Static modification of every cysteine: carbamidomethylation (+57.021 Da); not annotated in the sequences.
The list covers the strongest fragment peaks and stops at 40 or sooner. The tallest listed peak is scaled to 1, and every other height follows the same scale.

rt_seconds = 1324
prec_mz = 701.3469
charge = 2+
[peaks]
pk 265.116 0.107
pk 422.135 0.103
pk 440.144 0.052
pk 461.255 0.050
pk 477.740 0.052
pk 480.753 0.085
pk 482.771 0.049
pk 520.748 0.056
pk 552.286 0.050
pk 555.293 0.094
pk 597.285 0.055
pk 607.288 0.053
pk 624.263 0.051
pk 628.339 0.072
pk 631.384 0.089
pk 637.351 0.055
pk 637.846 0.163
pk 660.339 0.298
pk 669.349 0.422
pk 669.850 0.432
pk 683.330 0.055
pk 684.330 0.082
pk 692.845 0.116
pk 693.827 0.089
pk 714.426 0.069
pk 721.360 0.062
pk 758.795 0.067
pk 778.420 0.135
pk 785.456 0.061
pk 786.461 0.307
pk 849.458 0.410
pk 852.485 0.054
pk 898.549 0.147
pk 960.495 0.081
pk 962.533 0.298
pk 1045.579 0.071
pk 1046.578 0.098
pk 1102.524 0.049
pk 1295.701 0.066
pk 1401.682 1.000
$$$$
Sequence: EYM(ox)IAM(ox)QSLRK
Assignment confidence: secure, 99%
PTMs: oxidation on M3 and oxidation on M6
Error: +0.0 ppm
Backbone bonds with an ion: 5 of 10
Neutral mass: 1400.679 Da
Peaks accounted for:
m/z 631.38: y5
m/z 778.42: y6 +M(ox)
m/z 849.46: y7 +A
m/z 962.53: y8 +I
m/z 555.29: y9^2 +M(ox)
m/z 440.14: b3 +EYM(ox)
m/z 624.26: b5 +IA
m/z 785.46: y7-CH4SO
m/z 1045.58: y9-CH4SO
m/z 422.14: b3-H2O
m/z 265.12: a2
m/z 1401.68: precursor

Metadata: Enzyme used for proteolysis: trypsin. Recorded on timsTOF Pro.